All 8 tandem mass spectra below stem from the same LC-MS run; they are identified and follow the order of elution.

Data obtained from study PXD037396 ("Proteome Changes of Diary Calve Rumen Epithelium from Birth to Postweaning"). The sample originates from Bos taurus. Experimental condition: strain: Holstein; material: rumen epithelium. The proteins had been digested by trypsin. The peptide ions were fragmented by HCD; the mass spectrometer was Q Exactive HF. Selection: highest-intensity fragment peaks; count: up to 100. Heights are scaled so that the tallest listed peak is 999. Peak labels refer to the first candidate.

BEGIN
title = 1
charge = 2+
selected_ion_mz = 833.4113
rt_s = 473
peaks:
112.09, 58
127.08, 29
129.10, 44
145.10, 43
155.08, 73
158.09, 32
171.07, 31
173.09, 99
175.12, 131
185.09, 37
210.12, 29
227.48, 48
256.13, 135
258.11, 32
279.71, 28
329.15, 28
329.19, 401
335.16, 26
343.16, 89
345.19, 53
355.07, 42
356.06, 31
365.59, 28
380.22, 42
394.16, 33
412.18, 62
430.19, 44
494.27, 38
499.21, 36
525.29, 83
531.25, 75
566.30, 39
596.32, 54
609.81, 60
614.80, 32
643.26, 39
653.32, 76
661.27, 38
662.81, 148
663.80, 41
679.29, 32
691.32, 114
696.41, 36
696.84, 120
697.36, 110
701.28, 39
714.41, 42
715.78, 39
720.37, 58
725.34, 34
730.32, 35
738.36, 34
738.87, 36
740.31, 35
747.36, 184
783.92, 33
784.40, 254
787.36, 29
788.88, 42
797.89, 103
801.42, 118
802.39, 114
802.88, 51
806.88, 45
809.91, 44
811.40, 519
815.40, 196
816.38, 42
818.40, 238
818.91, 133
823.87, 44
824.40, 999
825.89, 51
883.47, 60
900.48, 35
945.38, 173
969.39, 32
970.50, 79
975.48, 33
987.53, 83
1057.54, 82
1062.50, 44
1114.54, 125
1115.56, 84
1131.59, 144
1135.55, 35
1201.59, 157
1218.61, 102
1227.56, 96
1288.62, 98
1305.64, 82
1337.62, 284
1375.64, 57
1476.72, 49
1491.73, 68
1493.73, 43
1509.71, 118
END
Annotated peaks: y1 +R (175.12), y3 +PG (329.19), y7 (714.41), y8 +S (801.42), y10 +SV (987.53), y10(2+) (494.27), y12 +GS (1131.59), y12(2+) (566.30), y13 +S (1218.61), y13(2+) (609.81), y14 +S (1305.64), y14(2+) (653.32), y15(2+) +S (696.84), y16 +T (1493.73), y16(2+) (747.36), y17(2+) +T (797.89), b2 +AT (173.09), b8 (679.29), b15 (1337.62), b17 +PG (1491.73), y1-17 (158.09), y5-17 (525.29), y6-17 (596.32), y7-17 (697.36), y8-17 (784.40), y9-17 (883.47), y10-17 (970.50), y11-17 (1057.54), y12-17 (1114.54), y13-17 (1201.59), y14-17 (1288.62), y15-17 (1375.64), y16-17 (1476.72), y16-18(2+) (738.36), y16-17(2+) (738.87), y17-18(2+) (788.88), b2-18 (155.08), b3-18 (256.13), b4-18 (343.16), b5-18 (430.19), b8-18 (661.27), a2 (145.10), p-18(2+) (824.40), R-17 immonium (112.09)
Ranking:
#1 ATTSSSGSSVSTAGRPGR [99%]

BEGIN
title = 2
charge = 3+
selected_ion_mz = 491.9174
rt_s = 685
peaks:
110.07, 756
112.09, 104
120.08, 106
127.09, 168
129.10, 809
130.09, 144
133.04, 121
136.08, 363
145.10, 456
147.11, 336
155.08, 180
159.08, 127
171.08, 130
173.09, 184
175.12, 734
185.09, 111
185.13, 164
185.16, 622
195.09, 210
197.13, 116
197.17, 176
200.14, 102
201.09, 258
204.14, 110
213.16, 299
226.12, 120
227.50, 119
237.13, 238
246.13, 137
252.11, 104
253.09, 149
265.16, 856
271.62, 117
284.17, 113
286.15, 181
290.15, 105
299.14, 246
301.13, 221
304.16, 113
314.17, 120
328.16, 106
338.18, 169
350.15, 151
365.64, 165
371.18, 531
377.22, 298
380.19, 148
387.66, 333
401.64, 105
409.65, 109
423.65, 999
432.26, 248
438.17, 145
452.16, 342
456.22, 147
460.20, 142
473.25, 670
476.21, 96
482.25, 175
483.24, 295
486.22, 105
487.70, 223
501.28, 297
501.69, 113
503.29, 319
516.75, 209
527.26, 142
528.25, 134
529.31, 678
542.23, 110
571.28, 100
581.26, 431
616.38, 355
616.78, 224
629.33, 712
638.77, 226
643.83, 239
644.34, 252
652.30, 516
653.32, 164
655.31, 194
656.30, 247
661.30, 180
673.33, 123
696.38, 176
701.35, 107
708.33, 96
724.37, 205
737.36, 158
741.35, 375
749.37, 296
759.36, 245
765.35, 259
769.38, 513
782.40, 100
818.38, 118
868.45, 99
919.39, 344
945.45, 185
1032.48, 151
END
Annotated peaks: y1 +R (175.12), y2 +E (304.16), y3 +K (432.26), y4 +P (529.31), y4(2+) (265.16), y5 +D (644.34), y6 +D (759.36), y6(2+) (380.19), y7 +C[+57.0215] (919.39), y7(2+) (460.20), y8 +L (1032.48), y8(2+) (516.75), y9(2+) +E (581.26), y10(2+) +A (616.78), y11(2+) +I (673.33), b8 (945.45), y6-18 (741.35), y6-18(2+) (371.18), IAE internal (314.17), R-17 immonium (112.09), C(cam) immonium (133.04)
Ranking:
#1 KIAELC[+57.0215]DDPKER [99%]

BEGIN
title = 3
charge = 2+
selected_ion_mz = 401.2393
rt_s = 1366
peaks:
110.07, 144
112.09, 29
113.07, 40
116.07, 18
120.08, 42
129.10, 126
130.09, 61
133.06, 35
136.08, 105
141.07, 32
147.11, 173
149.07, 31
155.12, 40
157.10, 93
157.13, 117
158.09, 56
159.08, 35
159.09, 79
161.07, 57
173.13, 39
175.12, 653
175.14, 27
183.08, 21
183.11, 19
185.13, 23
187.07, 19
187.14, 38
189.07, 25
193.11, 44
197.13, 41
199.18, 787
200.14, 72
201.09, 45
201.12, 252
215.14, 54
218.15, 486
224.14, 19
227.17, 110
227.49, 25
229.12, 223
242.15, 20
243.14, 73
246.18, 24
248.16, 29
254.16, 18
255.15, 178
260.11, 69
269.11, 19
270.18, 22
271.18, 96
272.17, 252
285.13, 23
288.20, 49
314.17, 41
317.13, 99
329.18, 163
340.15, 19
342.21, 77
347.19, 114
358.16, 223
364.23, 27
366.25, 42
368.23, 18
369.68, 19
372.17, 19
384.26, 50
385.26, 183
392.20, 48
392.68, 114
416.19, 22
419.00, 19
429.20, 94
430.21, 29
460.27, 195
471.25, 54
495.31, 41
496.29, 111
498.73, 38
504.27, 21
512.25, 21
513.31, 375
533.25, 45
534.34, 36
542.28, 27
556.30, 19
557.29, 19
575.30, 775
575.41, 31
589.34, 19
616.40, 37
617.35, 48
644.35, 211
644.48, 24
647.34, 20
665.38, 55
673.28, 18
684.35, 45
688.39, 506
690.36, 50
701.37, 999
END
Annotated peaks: y1 +K (147.11), y2 +A (218.15), y3 +E (347.19), y4 +L (460.27), y5 +D (575.30), y6 +I (688.39), b2 +II (227.17), b3 +D (342.21), y1-18 (129.10), y1-17 (130.09), y2-18 (200.14), y2-17 (201.12), y3-18 (329.18), y5-18 (557.29), a2 (199.18), LEA internal (314.17), DLE internal (358.16), DLEA internal (429.20), IDLE internal (471.25)
Ranking:
#1 IIDLEAK [98%]

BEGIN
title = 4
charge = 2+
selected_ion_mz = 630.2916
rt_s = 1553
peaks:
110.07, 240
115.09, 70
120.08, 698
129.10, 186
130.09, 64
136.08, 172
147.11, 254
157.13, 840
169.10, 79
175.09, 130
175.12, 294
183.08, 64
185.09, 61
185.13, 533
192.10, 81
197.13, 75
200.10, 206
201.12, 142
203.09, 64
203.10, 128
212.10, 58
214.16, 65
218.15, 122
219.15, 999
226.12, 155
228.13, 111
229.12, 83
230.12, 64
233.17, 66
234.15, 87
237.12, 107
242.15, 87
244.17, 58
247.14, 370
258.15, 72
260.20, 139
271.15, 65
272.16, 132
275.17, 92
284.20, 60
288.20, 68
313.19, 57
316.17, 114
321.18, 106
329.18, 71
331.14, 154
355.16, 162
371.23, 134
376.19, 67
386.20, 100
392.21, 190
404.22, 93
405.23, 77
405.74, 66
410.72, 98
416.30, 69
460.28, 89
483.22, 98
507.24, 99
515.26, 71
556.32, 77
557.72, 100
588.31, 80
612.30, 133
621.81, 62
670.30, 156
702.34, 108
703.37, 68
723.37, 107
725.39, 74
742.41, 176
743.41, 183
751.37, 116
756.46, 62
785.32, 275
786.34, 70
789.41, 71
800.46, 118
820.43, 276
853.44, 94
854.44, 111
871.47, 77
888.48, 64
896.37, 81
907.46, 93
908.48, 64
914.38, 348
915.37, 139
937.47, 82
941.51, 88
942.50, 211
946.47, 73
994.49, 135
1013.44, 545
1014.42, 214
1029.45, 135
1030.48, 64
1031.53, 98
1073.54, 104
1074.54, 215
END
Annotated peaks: y1 +K (147.11), y2 +S (234.15), y3 +S (321.18), y4 +A (392.21), y5 +D (507.24), y6 +Y (670.30), y7 +D (785.32), y8 +E (914.38), y9 +V (1013.44), b2 +FV (247.14), y1-18 (129.10), y1-17 (130.09), y8-18 (896.37), a2 (219.15), F immonium (120.08), Y immonium (136.08)
Ranking:
#1 FVVEDYDASSK [99%]

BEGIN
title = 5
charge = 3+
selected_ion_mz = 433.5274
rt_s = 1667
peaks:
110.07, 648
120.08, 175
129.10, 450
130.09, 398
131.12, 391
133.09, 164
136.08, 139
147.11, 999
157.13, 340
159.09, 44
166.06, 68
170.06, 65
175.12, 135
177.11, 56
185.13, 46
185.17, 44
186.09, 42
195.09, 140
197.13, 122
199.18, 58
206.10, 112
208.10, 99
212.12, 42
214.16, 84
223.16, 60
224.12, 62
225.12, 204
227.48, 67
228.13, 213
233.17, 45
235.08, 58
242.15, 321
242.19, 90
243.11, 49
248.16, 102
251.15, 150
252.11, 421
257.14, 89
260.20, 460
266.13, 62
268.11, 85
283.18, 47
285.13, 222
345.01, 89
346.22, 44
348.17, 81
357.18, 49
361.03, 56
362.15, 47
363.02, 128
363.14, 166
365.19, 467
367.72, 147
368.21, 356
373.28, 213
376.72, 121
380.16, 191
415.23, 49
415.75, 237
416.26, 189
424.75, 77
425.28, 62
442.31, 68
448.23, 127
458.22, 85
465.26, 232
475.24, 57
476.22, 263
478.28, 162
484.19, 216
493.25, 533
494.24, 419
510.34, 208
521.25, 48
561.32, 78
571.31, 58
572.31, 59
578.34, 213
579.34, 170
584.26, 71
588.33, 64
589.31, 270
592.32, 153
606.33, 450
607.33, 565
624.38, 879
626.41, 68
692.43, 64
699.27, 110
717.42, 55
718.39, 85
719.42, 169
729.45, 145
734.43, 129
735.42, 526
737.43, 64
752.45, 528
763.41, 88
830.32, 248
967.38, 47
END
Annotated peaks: y1 +K (147.11), y4 +NC[+57.0215]Y (584.26), y5 +D (699.27), y6 +M (830.32), y7 +H (967.38), y7(2+) (484.19), b2 +AL (185.13), y1-18 (129.10), y1-17 (130.09), a2 (157.13), H immonium (110.07), F immonium (120.08), Y immonium (136.08)
Ranking:
#1 ALFHMDNC[+57.0215]YK [99%]

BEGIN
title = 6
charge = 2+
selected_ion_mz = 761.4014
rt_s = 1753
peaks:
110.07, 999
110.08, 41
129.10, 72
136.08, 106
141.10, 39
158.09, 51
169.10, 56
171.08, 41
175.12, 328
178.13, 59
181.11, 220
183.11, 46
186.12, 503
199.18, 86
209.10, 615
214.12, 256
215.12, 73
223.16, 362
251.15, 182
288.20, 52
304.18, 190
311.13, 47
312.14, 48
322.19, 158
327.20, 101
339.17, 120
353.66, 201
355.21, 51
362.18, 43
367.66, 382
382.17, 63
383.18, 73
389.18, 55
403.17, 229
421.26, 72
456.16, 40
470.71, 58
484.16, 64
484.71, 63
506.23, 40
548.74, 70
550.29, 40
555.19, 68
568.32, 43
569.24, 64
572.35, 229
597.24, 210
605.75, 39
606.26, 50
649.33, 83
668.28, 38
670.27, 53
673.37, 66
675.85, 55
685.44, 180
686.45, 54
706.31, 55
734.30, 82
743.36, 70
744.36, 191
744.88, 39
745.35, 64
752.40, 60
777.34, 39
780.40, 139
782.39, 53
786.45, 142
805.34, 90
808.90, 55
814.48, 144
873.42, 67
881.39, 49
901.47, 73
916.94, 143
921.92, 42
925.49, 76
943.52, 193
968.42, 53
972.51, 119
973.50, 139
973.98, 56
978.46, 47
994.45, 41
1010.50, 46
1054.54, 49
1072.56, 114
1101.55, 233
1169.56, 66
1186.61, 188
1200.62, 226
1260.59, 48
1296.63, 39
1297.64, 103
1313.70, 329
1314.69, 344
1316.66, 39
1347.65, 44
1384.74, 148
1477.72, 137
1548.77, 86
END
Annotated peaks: y1 +R (175.12), y6 (673.37), y7 +I (786.45), y8 +D (901.47), y9 +A (972.51), y10 +E (1101.55), y11 +V (1200.62), y12 +L (1313.70), y13 +A (1384.74), b2 +HA (209.10), b3 +L (322.19), b4 +V (421.26), b5 +E (550.29), y1-17 (158.09), b3-18 (304.18), a2 (181.11), p-18(2+) (752.40), H immonium (110.07)
Ranking:
#1 HALVEADIGIQAER [99%]
Apparently also in the isolation window: NVIIWGNHSSTQYPDVNHAK/3 at m/z 760.71, with b2 (214.12), b3 (327.20), y3 (355.21), y5 (568.32), y7 (780.40)

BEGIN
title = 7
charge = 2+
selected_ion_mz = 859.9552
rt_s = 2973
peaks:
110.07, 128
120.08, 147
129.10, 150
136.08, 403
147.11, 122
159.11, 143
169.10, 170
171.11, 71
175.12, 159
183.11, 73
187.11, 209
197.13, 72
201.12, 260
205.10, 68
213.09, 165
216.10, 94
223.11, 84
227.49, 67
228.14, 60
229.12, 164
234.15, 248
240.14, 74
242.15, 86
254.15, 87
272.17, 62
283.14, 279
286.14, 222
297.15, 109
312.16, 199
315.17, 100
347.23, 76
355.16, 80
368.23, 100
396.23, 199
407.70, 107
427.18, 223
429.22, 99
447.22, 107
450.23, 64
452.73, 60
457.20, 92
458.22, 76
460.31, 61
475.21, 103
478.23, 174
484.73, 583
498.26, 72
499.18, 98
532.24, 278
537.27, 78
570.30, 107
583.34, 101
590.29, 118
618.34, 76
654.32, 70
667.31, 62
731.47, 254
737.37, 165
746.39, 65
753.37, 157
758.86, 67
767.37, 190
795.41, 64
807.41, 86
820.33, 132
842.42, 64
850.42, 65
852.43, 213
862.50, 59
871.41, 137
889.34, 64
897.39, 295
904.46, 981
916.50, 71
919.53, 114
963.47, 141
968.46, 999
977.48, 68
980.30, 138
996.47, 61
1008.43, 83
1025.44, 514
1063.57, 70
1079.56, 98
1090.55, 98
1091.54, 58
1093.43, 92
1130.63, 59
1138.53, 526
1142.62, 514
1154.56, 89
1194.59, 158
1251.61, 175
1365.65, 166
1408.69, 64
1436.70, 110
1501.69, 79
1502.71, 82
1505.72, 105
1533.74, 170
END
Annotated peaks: y1 +K (147.11), y5 (618.34), y6 +Q (746.39), y9 +PWI (1142.62), b2 +VS (187.11), b3 +Q (315.17), b4 +Y (478.23), y1-18 (129.10), b2-18 (169.10), b3-18 (297.15), b7-18 (842.42), a2 (159.11), a4 (450.23), Y immonium (136.08)
Ranking:
#1 VSQYVPWIQETIQK [90%]

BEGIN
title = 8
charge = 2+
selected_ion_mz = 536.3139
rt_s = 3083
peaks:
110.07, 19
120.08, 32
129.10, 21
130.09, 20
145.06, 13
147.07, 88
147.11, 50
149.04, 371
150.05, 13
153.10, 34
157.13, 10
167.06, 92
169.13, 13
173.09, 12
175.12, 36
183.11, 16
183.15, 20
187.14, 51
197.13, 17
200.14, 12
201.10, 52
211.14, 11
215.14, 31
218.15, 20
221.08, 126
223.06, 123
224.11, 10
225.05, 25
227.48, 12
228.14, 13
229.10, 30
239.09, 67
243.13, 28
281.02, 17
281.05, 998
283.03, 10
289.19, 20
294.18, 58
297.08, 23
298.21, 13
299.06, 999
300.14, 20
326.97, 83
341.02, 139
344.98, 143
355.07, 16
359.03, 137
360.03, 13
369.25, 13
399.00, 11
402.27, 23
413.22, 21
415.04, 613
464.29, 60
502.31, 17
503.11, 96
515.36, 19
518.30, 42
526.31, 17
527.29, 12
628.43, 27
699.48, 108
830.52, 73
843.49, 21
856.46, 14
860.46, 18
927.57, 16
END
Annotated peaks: y1 +K (147.11), y2 +A (218.15), y3 +A (289.19), y4 +L (402.27), y5 +L (515.36), y6 +L (628.43), y7 +A (699.48), y8 +M (830.52), y9 +P (927.57), y9(2+) (464.29), b2 +GS (145.06), y1-18 (129.10), y1-17 (130.09), y2-18 (200.14), b3-18 (224.11)
Ranking:
#1 GSPMALLLAAK [90%]